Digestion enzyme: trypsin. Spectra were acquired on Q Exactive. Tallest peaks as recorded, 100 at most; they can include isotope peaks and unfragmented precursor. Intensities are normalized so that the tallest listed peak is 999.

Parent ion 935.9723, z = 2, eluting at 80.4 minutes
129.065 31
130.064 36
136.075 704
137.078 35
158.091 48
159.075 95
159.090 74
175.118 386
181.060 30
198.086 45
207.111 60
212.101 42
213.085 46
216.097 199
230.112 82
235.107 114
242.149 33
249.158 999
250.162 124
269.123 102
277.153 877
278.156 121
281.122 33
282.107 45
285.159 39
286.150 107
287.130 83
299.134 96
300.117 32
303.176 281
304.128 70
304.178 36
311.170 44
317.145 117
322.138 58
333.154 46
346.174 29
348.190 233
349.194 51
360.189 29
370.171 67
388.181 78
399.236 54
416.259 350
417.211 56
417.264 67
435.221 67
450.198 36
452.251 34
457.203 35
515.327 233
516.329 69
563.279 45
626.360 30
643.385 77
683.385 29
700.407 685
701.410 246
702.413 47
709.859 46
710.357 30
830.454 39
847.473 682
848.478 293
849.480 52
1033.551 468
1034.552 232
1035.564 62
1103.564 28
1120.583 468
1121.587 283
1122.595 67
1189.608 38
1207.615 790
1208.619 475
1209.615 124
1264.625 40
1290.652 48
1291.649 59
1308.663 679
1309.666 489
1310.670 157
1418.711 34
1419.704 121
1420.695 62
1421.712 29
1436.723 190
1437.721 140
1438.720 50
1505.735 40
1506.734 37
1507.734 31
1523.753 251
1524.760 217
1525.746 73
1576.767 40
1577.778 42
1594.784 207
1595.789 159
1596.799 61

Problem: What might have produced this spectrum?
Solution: LYASQTSSWFGQVIQR
Posterior probability: 0.99

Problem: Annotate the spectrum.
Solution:
* 136.08 = immonium Y
* 137.08 = immonium Y M+1
* 158.09 = y1-NH3
* 159.08 = int. AS
* 159.09 = immonium W
* 175.12 = y1
* 198.09 = int. SQ-H2O
* 207.11 = int. YA-CO
* 212.10 = int. QT-H2O
* 216.10 = int. SQ
* 230.11 = int. QT
* 235.11 = int. YA
* 242.15 = int. IQ
* 249.16 = a2
* 250.16 = a2 M+1
* 277.15 = b2
* 278.16 = b2 M+1
* 286.15 = y2-NH3
* 299.13 = int. SQT-H2O
* 303.18 = y2
* 304.13 = int. YAS-H2O
* 304.18 = y2 M+1
* 317.15 = int. SQT
* 322.14 = int. YAS
* 333.15 = int. FGQ
* 348.19 = b3
* 349.19 = b3 M+1
* 388.18 = int. ASQT
* 399.24 = y3-NH3
* 416.26 = y3
* 417.21 = b4-H2O
* 417.26 = y3 M+1
* 435.22 = b4
* 450.20 = int. YASQ
* 515.33 = y4
* 516.33 = y4 M+1
* 563.28 = b5
* 626.36 = y5-NH3
* 643.39 = y5
* 683.39 = y6-NH3
* 700.41 = y6
* 701.41 = y6 M+1
* 702.41 = y6 M+2
* 709.86 = y12-H2O++
* 710.36 = y12-H2O++ M+1
* 830.45 = y7-NH3
* 847.47 = y7
* 848.48 = y7 M+1
* 849.48 = y7 M+2
* 1033.55 = y8
* 1034.55 = y8 M+1
* 1035.56 = y8 M+2
* 1103.56 = y9-NH3
* 1120.58 = y9
* 1121.59 = y9 M+1
* 1122.60 = y9 M+2
* 1189.61 = y10-H2O
* 1207.62 = y10
* 1208.62 = y10 M+1
* 1209.62 = y10 M+2
* 1290.65 = y11-H2O
* 1291.65 = y11-H2O M+1
* 1308.66 = y11
* 1309.67 = y11 M+1
* 1310.67 = y11 M+2
* 1418.71 = y12-H2O
* 1419.70 = y12-NH3
* 1436.72 = y12
* 1437.72 = y12 M+1
* 1438.72 = y12 M+2
* 1505.74 = y13-H2O
* 1506.73 = y13-H2O M+1
* 1507.73 = y13-H2O M+2
* 1523.75 = y13
* 1524.76 = y13 M+1
* 1576.77 = y14-H2O
* 1577.78 = y14-H2O M+1
* 1594.78 = y14
* 1595.79 = y14 M+1
* 1596.80 = y14 M+2